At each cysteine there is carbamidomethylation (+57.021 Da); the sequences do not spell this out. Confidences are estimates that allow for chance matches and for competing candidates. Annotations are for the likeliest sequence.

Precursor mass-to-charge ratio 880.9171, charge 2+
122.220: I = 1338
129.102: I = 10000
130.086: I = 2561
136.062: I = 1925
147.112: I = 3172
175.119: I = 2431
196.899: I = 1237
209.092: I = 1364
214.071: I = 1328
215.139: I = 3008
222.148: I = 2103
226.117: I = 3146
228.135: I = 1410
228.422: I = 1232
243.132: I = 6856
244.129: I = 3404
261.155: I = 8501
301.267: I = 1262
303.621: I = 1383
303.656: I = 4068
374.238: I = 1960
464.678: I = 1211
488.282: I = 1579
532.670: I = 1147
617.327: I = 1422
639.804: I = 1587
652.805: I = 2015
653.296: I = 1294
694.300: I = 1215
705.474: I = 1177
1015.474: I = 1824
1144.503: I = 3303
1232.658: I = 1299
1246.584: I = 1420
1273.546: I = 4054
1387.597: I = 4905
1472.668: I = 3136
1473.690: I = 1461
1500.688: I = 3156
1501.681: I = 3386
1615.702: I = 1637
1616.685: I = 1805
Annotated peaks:
- y1, 147.11
- y2, 261.16
- y3, 374.24
- y4, 488.28
- y5, 617.33
- y11²⁺, 652.81
- b2, 243.13
- b9, 1015.47
- b10, 1144.50
- b11, 1273.55
- b12, 1387.60
- b12²⁺, 694.30
- b13, 1500.69
- y1-H2O, 129.10
- y1-NH3, 130.09
- y2-NH3, 244.13
- y13-NH3, 1501.68
- a2, 215.14
- internal NL, 228.14
Leading candidate: LEVN(deam)GRESEEENLNK (highly likely, 90%)
PTMs: deamidation on N4 | Formula: C71H117N21O31 | Monoisotopic mass: 1759.8224 Da | Cleavages seen: 8 of 14 | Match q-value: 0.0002 | Species: Homo sapiens

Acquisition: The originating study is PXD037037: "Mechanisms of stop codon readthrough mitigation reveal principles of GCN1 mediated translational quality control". Species listed for the study: Caenorhabditis elegans and Homo sapiens. The proteins were cleaved with trypsin. Peptides were fragmented with HCD and the spectra were recorded on Q Exactive HF.